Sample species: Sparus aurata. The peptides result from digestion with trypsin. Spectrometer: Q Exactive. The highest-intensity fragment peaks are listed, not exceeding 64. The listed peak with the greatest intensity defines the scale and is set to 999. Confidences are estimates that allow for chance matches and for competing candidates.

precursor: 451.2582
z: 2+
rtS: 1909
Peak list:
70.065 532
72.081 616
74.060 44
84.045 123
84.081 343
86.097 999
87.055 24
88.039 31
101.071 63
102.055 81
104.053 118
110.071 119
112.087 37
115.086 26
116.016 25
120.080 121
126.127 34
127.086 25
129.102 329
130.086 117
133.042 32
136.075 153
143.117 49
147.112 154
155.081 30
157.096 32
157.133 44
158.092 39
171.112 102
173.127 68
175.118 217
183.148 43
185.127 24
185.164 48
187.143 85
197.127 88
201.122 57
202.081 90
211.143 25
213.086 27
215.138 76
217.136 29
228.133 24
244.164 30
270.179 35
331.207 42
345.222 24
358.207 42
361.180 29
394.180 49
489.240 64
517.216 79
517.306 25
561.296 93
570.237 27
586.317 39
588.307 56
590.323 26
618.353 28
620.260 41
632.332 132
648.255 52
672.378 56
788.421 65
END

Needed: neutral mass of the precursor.
Result 900.502 Da; calc: (m/z − 1.00728) × 2.

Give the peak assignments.
mz,ion
175.118,y1
345.222,y3
561.296,y5
632.332,y6
788.421,y8
171.112,b2
270.179,b3
158.092,y1-NH3
143.117,a2
228.133,internal GVA
72.081,V immonium
84.045,E-H2O immonium
86.097,L/I immonium
102.055,E immonium
112.087,R-NH3 immonium

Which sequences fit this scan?
#1 LGVASEVAR - secure

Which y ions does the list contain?
y1, y3, y5, y6 and y8.